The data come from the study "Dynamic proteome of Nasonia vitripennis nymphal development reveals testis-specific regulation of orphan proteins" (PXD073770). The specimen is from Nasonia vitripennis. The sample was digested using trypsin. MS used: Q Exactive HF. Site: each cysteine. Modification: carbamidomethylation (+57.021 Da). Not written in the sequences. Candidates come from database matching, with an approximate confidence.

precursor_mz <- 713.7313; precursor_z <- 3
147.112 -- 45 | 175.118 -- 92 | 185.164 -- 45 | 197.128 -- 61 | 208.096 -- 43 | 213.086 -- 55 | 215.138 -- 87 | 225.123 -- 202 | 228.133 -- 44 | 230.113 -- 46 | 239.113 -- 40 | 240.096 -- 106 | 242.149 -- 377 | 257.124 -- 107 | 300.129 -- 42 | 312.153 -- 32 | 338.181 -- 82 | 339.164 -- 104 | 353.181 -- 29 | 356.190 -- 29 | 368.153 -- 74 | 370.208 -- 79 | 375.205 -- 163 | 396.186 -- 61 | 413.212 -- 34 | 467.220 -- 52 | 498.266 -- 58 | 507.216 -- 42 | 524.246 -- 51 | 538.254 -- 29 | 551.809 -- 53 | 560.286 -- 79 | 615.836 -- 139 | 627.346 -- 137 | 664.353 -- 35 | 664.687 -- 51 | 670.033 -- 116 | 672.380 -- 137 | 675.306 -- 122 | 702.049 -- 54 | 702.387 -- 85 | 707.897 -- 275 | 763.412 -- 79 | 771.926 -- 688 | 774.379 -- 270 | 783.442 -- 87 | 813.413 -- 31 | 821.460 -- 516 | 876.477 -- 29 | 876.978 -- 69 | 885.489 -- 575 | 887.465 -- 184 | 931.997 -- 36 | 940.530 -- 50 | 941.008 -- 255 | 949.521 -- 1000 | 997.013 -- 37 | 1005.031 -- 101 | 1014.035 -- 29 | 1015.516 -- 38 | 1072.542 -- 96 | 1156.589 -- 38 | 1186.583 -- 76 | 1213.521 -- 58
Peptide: LQQQVQAIQYRPAQQIAR
Match confidence: high, 99%
Lower-ranked matches: none
Molecular formula: C93H155N31O27 | Precursor mass error: +0.6 ppm | Intensity explained: 63% | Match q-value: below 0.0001 | Observed mass: 2138.172 Da | Order taken from the database: L1-Q2, Y10-R11, P12-A17
Peak assignments:
ion	m/z
y16++	949.52
y13++	771.93
y15++	885.49
y14++	821.46
b2	242.15
y12++	707.90
y16-NH3++	941.01
b2-NH3	225.12
y10++	615.84
y11++	672.38
internal-QQ	257.12
y17-NH3++	1005.03
y1	175.12
y7	783.44
b3	370.21
y13-NH3++	763.41
y15-NH3++	876.98
b4	498.27
y9++	551.81
internal-QV	228.13
internal-QQV	356.19
b3-NH3	353.18